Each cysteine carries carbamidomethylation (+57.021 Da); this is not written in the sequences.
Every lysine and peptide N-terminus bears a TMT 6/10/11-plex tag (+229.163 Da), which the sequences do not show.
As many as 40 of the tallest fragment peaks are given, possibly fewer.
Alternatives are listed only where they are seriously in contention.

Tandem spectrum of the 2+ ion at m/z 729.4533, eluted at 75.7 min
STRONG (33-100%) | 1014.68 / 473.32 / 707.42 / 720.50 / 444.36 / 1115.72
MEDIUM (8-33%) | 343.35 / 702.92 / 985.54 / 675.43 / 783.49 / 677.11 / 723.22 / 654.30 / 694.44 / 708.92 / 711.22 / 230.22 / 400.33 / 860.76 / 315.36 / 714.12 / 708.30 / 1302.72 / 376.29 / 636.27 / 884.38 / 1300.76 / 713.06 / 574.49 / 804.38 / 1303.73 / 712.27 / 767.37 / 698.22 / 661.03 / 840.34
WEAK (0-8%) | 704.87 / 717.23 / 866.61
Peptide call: ITPLETTPK (very strong)
Modified residues: only the fixed ones
Monoisotopic mass: 1456.8907 Da
Precursor error: +0.9 ppm
Share of listed intensity explained: 58%
From protein: Peroxisomal ATPase PEX1 (Pex1, Q5BL07)
Species: Mus musculus
Assigned peaks: 315.36 a1, 343.35 b1, 376.29 y1, 444.36 b2, 473.32 y2, 574.49 y3, 654.30 b4, 675.43 y4, 720.50 p-H2O^2, 783.49 b5, 804.38 y5, 866.61 b6-H2O, 985.54 b7, 1014.68 y7, 1115.72 y8

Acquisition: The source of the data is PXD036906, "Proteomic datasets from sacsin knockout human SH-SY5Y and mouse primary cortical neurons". This one is from Mus musculus. The digestion used trypsin. Fragmented using CID. Low-resolution MS/MS; allow 0.5 m/z on fragment masses.